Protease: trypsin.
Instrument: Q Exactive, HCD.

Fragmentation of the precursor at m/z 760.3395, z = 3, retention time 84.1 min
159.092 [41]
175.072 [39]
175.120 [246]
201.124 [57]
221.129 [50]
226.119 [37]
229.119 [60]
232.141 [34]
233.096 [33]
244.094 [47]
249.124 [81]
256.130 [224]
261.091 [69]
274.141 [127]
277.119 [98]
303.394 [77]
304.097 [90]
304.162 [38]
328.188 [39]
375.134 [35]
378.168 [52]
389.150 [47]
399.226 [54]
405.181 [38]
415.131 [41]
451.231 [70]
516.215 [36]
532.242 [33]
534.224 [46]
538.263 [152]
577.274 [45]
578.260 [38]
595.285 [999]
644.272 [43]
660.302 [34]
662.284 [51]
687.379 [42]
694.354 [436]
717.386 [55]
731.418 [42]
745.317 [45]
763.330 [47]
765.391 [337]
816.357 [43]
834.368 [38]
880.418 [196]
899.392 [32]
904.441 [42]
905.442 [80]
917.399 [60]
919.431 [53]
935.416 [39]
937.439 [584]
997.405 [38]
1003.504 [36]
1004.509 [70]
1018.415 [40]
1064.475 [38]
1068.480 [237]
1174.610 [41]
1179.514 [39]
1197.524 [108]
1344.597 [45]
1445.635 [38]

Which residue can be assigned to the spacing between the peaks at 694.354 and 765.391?
The spacing comes out at 71.037. That corresponds to alanine (A), residue mass 71.037.

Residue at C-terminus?
Arginine [R].

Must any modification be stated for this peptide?
No.

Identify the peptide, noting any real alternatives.
#1 SSVMEQTATFEMGDAVGSFER | 0.99

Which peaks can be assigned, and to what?
mz,ion
595.285,y5
937.439,y9
694.354,y6
765.391,y7
175.120,y1
1068.480,y10
256.130,b3-H2O
880.418,y8
538.263,y4
274.141,b3
1197.524,y11
277.119,int(FE)
304.097,int(MGD)
249.124,int(TF)
451.231,y3
261.091,int(ME)
917.399,b9-H2O
919.431,y9-H2O
378.168,int(TFE)
662.284,b6
221.129,int(TF-CO)
389.150,int(MEQ)
763.330,b7
244.094,int(GDA)
534.224,b5
577.274,y5-H2O
745.317,b7-H2O
1344.597,y12
644.272,b6-H2O
816.357,b8-H2O
175.072,b2
935.416,b9
1179.514,y11-H2O
1445.635,y13
405.181,b4
304.162,y2
1064.475,b10-H2O
578.260,y5-NH3
834.368,b8
226.119,y3^2
516.215,b5-H2O
375.134,int(MGDA)
233.096,int(ME-CO)

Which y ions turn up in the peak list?
y1, y2, y3, y4, y5, y6, y7, y8, y9, y10, y11, y12 and y13.

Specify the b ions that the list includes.
b2, b3, b4, b5, b6, b7, b8 and b9.